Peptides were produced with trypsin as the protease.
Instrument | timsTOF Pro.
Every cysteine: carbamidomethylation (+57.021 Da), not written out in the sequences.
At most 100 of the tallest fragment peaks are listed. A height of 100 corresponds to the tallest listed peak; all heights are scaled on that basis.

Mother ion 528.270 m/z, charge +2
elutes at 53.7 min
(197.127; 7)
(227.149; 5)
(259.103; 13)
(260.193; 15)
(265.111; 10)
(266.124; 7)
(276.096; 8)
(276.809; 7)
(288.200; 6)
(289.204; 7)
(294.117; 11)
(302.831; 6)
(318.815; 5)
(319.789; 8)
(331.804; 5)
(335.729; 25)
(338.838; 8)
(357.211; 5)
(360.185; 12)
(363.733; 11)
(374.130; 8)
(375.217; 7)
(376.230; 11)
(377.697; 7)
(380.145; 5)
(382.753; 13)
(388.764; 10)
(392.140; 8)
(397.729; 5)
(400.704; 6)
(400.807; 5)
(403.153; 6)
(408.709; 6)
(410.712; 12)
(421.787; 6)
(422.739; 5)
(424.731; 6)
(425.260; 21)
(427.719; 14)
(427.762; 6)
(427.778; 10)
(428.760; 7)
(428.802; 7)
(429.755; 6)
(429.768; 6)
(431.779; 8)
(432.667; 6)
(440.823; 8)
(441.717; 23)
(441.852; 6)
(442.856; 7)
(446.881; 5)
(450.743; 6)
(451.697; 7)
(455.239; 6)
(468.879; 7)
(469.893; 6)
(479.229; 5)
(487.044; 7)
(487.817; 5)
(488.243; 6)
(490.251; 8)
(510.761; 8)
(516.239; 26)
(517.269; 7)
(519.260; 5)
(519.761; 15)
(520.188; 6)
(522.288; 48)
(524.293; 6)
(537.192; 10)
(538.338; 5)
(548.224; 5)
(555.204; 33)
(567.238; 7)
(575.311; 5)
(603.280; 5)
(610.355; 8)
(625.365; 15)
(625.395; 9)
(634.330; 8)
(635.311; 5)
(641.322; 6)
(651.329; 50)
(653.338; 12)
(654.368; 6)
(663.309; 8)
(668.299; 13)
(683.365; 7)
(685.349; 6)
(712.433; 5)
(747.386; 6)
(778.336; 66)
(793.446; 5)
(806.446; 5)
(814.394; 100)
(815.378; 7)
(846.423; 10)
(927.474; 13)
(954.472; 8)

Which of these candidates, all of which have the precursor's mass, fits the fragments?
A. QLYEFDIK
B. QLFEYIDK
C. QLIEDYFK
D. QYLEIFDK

Answer: A

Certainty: 0.99
Fragment matches:
ion	m/z
y2	260.193
y3-18	357.211
internal EFD-18	374.130
y3	375.217
internal EFD	392.140
y7-18(2+)	455.239
b4-18	516.239
prec-18(2+)	519.260
prec-17(2+)	519.761
y4	522.288
internal YEFD	555.204
y5	651.329
b5-18	663.309
b6-18	778.336
y6	814.394
y7	927.474